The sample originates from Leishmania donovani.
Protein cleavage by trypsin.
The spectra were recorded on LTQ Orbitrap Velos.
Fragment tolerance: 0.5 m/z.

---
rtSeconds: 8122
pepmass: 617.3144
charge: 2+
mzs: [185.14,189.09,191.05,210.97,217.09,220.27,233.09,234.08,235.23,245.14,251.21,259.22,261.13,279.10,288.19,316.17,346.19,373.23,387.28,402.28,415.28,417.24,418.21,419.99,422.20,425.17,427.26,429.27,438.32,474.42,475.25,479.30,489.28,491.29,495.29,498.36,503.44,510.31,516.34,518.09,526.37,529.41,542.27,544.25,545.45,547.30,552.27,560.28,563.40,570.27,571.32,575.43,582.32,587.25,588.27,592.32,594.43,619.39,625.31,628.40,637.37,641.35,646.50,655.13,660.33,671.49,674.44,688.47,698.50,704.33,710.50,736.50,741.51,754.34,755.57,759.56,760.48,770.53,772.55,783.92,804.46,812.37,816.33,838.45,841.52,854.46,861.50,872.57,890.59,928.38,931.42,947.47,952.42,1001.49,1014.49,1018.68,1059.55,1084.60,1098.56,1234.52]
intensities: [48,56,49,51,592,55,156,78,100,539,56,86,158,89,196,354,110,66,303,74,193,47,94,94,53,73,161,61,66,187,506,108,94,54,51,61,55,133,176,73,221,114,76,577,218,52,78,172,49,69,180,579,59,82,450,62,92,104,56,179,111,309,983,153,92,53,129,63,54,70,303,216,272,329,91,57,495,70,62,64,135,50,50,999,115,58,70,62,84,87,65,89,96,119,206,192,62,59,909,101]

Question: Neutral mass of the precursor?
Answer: With 1.00728 as the proton mass, (m/z − 1.00728) × 2 = 1232.614 Da.

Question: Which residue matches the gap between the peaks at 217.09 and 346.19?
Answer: The interval measures 129.10 and matches glutamate (E), residue mass 129.04.

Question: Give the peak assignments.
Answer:
m/z 189.09: a2
m/z 217.09: b2
m/z 288.19: y2
m/z 346.19: b3
m/z 474.42: y3
m/z 475.25: b4
m/z 570.27: b5-H2O
m/z 575.43: y4
m/z 588.27: b5
m/z 628.40: y5-H2O
m/z 641.35: b6-H2O
m/z 646.50: y5
m/z 741.51: y6-H2O
m/z 759.56: y6
m/z 760.48: b7
m/z 928.38: b8-H2O
m/z 1059.55: b9

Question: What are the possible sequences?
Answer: SEEEIATWLR
Confidence: 99%
Alternatives: n/a

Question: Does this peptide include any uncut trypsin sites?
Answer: No missed sites.

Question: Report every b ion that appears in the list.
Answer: b2, b3, b4, b5, b7 and b9.

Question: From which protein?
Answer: RNA helicase (LDBPK_070130, E9B909), residues 111 to 120; number of other genes with the same peptide: 2.